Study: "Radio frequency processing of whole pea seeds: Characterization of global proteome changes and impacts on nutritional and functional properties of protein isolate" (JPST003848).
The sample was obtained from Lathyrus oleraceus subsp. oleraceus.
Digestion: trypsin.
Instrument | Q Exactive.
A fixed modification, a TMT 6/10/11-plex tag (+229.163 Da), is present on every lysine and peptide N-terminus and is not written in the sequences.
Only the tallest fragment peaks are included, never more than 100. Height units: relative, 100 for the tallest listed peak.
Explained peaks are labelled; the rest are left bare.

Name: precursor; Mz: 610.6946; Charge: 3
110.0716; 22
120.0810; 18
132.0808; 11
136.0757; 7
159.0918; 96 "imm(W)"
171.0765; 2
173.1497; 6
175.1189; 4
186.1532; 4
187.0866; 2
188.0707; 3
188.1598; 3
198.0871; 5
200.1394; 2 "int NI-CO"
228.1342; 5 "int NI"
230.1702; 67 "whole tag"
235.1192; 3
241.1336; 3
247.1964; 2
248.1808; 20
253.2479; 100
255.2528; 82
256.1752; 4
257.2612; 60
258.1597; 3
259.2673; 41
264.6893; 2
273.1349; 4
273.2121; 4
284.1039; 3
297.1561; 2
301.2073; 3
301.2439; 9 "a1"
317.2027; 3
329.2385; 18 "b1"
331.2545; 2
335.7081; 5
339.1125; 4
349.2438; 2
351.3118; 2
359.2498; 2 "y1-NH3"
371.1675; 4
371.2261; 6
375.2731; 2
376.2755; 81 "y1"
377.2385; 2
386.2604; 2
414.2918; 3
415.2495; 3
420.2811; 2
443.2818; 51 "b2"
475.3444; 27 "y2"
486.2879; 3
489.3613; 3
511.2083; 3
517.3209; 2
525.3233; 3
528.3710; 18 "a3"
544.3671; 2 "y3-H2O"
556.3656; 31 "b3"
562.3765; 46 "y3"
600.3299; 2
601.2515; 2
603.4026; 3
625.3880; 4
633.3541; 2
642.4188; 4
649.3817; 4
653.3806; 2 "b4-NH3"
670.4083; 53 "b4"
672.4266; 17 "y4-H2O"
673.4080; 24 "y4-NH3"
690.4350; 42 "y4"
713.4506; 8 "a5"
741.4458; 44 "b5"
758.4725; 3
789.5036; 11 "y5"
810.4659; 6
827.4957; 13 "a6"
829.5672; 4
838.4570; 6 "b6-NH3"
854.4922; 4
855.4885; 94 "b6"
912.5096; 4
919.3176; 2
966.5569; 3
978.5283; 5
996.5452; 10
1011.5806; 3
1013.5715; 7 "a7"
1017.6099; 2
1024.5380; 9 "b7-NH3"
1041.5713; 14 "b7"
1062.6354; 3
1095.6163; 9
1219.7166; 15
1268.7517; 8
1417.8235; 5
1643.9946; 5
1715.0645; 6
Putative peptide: VNINANWVQSVK
Certainty: 0.99
Other candidates: none
Molecular formula: C77[13C]8H138N20[15N]2O22
Precursor mass error: +3.0 ppm
Share of listed intensity explained: 57%
Cleavages seen: 11 of 11
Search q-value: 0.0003